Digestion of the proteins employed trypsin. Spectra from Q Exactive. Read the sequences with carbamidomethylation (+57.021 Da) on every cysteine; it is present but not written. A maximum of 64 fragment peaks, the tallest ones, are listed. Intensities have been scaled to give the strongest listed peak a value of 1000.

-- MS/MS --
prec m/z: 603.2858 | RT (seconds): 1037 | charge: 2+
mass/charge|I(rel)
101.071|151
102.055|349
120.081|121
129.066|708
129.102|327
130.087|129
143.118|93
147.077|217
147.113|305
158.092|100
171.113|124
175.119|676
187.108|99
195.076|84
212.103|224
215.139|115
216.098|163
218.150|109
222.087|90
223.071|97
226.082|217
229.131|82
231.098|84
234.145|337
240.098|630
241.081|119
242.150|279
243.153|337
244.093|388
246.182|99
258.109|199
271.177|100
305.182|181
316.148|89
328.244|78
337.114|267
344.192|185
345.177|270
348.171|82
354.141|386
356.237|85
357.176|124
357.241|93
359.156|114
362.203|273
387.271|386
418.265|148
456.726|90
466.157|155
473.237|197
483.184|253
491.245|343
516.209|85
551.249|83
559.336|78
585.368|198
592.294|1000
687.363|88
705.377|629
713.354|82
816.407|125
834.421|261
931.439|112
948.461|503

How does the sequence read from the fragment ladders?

The uncharged mass of the precursor at m/z 603.2858 (2+) is 1204.557 Da.

y series read C-terminus first; origin at water plus a proton (19.018):
y1 147.113: +128.095 = K
y2 234.145: +87.032 = S
y3 362.203: +128.058 = Q
y4 491.245: +129.042 = E
y5 592.294: +101.049 = T
y6 705.377: +113.083 = L/I
y7 834.421: +129.044 = E
y8 948.461: +114.040 = N
From the last y ion to the intact peptide (MH+): 257.10 = a gap, perhaps A + W, or C(+57.02) + P, or E + Q

Reading, N- to C-terminus: <gap 257.10>NELTEQSK (unresolved stretches are given as masses). Mass does not tell L from I, so L stands for either.

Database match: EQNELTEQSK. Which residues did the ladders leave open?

EQ accounts for the 257.10 gap (calc. 257.101).
The peptide's calculated mass is 1204.557 Da.

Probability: 0.99
Marked peaks: 147.113 -> y(1)+ | 234.145 -> y(2)+ | 362.203 -> y(3)+ | 491.245 -> y(4)+ | 592.294 -> y(5)+ | 705.377 -> y(6)+ | 834.421 -> y(7)+ | 948.461 -> y(8)+ | 258.109 -> b(2)+ | 129.102 -> y(1)-H2O+ | 130.087 -> y(1)-NH3+ | 344.192 -> y(3)-H2O+ | 345.177 -> y(3)-NH3+ | 473.237 -> y(4)-H2O+ | 687.363 -> y(6)-H2O+ | 816.407 -> y(7)-H2O+ | 931.439 -> y(8)-NH3+ | 240.098 -> b(2)-H2O+ | 241.081 -> b(2)-NH3+ | 354.141 -> b(3)-H2O+ | 483.184 -> b(4)-H2O+ | 102.055 -> a(1)+ | 215.139 -> LT internal | 216.098 -> QS internal | 226.082 -> NE-H2O internal | 231.098 -> TE internal | 244.093 -> NE internal | 357.176 -> NEL internal | 359.156 -> TEQ internal | 101.071 -> imm. Q